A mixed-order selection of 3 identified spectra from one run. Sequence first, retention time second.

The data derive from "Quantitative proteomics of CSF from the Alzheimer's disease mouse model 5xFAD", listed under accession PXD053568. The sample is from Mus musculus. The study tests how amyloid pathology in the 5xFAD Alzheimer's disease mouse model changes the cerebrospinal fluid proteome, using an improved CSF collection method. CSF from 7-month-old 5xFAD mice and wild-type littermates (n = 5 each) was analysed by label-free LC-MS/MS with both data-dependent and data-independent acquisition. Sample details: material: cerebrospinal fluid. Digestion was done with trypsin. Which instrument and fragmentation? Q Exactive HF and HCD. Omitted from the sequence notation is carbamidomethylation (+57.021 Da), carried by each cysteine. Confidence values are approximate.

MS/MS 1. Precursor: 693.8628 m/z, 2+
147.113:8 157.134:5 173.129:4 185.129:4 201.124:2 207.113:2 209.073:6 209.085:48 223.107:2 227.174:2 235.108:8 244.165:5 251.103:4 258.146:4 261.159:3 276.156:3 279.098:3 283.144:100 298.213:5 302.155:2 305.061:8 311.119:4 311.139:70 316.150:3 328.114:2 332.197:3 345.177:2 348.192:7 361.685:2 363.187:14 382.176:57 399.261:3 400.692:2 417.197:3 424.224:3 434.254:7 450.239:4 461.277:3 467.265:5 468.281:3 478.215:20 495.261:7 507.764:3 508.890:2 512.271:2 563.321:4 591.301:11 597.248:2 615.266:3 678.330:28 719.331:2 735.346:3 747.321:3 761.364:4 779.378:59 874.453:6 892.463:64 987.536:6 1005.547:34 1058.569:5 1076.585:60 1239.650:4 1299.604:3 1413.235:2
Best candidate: FYALLTSIDSEK
Confidence: almost certain
Marked peaks: 147.113 -> y1 +K; 276.156 -> y2 +E; 363.187 -> y3 +S; 478.215 -> y4 +D; 591.301 -> y5 +I; 678.330 -> y6 +S; 779.378 -> y7 +T; 892.463 -> y8 +L; 1005.547 -> y9 +L; 1076.585 -> y10 +A; 1239.650 -> y11 +Y; 311.139 -> b2 +FY; 382.176 -> b3 +A; 495.261 -> b4 +L; 258.146 -> y2-H2O; 345.177 -> y3-H2O; 761.364 -> y7-H2O; 874.453 -> y8-H2O; 987.536 -> y9-H2O; 1058.569 -> y10-H2O; 283.144 -> a2; 467.265 -> a4; 157.134 -> internal AL-CO; 173.129 -> internal SI-CO; 185.129 -> internal AL; 201.124 -> internal SI; 207.113 -> internal YA-CO; 227.174 -> internal LL; 235.108 -> internal YA; 298.213 -> internal ALL; 316.150 -> internal SID; 348.192 -> internal YAL; 399.261 -> internal ALLT; 417.197 -> internal TSID; 461.277 -> internal YALL
RT: 89.3 min

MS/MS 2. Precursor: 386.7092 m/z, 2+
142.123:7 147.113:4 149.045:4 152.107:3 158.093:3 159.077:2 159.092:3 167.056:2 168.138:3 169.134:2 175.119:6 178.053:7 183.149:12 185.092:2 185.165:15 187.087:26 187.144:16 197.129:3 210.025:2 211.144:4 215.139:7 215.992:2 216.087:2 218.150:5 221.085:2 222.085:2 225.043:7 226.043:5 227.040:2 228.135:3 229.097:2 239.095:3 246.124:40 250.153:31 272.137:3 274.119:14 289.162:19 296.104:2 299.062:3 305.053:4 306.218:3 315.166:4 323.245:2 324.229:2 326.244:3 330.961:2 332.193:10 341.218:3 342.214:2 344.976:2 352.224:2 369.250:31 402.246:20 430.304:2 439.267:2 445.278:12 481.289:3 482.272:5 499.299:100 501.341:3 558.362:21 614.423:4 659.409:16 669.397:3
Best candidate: SWPLGGR
Confidence: highly likely
Marked peaks: 175.119 -> y1 +R; 289.162 -> y3 +GG; 402.246 -> y4 +L; 499.299 -> y5 +P; 250.153 -> y5++; 274.119 -> b2 +SW; 158.093 -> y1-NH3; 272.137 -> y3-NH3; 482.272 -> y5-NH3; 246.124 -> a2; 183.149 -> internal PL-CO; 211.144 -> internal PL; 228.135 -> internal LGG; 159.092 -> imm(W)
RT: 51.9 min

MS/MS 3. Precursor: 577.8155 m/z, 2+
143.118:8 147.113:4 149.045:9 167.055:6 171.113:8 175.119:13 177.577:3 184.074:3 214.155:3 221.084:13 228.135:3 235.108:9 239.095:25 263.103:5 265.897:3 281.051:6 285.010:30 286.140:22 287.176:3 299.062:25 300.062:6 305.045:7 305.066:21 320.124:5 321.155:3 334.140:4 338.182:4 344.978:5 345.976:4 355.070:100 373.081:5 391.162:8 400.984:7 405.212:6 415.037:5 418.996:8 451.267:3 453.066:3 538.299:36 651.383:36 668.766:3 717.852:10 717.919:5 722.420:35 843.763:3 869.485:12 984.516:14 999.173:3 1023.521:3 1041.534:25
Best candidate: LGDFAISLYR
Confidence: almost certain
Marked peaks: 175.119 -> y1 +R; 338.182 -> y2 +Y; 451.267 -> y3 +L; 538.299 -> y4 +S; 651.383 -> y5 +I; 722.420 -> y6 +A; 869.485 -> y7 +F; 984.516 -> y8 +D; 1041.534 -> y9 +G; 171.113 -> b2 +LG; 286.140 -> b3 +D; 321.155 -> y2-NH3; 1023.521 -> y9-H2O; 143.118 -> a2; 320.124 -> internal GDF; 334.140 -> internal DFA; 391.162 -> internal GDFA
RT: 89.2 min